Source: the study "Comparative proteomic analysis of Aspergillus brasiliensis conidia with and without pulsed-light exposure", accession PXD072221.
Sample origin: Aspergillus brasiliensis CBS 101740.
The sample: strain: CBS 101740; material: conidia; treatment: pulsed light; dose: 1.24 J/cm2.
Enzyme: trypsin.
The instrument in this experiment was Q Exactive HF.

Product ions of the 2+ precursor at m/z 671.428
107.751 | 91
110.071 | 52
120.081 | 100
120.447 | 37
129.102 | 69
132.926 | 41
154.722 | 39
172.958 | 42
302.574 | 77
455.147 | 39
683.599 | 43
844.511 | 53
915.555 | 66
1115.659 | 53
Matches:
  LITVATLVDRLK (probable, 90%)
Mods: none | Formula: C61H112N16O17 | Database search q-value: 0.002 | Taxon: Aspergillus brasiliensis
What each peak is: 129.102: y1-H2O; 915.555: y8; 1115.659: y10; 844.511: y7